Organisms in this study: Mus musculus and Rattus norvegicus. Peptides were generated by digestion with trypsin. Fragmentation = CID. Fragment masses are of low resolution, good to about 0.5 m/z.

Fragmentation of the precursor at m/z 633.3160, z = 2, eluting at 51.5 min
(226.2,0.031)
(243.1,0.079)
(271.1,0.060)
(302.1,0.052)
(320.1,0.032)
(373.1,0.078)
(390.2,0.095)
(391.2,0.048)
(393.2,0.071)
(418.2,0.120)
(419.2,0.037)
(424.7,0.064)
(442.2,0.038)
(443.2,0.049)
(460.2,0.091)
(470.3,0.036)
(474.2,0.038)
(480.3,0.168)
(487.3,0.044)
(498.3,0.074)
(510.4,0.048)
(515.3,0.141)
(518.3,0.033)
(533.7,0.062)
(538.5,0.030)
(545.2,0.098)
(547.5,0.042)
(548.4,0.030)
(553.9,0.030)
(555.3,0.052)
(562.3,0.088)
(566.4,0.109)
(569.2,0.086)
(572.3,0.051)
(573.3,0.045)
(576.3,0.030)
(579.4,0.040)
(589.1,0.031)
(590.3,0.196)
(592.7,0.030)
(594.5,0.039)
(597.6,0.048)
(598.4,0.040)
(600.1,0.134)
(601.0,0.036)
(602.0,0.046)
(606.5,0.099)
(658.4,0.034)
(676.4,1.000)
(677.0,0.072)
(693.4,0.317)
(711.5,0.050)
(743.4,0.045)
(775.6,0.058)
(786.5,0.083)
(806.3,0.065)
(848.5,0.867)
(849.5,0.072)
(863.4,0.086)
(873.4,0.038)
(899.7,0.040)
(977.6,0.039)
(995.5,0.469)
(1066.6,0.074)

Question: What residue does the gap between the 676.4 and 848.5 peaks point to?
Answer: Here the gap is 172.1, a match for aspartate (D) with carbamidomethylation with its residue mass of 172.0.

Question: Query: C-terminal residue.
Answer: Arginine [R].

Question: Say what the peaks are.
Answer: 393.2 is y3 +FAR, 480.3 is y4 +S, 579.4 is y5 +V, 676.4 is y6 +P, 848.5 is y7 +D(+57.02), 424.7 is y7(2+), 995.5 is y8 +F, 498.3 is y8(2+), 1066.6 is y9 +A, 569.2 is y10(2+) +A, 271.1 is b4, 418.2 is b5 +F, 590.3 is b6 +D(+57.02), 786.5 is b8 +PV, 873.4 is b9 +S, 658.4 is y6-H2O, 572.3 is b6-H2O, 243.1 is a4, 390.2 is a5, 562.3 is y5-NH3 or a6, 419.2 is b5 M+1, 849.5 is y7 M+1

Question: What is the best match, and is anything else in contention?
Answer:
  AGAAFD(+57.02)PVSFAR (0.90)